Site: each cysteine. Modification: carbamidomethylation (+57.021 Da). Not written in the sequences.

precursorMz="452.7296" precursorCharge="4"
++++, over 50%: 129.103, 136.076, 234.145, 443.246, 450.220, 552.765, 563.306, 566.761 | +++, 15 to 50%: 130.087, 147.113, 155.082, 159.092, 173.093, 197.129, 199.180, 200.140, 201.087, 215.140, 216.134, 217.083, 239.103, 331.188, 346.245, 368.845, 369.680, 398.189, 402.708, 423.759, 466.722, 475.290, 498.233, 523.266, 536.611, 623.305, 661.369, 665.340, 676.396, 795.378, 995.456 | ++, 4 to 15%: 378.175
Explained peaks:
y1-H2O 129.103
y1-NH3 130.087
y1 147.113
a2 173.093
b2 201.087
y2-H2O 216.134
ES internal 217.083
y2 234.145
b10³⁺ 378.175
y14⁴⁺ 402.708
y4 450.220
b9²⁺ 498.233
y14³⁺ 536.611
y5 563.306
b10²⁺ 566.761
b11²⁺ 623.305
b9 995.456
Matches:
  AEHLRESN(deam)GHLISESK 0.80

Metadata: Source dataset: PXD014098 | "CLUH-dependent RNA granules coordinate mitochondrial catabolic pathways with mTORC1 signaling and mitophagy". The sample analysed here came from Mus musculus. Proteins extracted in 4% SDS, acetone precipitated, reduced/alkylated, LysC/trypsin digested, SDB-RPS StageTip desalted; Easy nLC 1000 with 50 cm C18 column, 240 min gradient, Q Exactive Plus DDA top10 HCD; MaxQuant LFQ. Proteins were digested with trypsin. How were the ions fragmented? By HCD.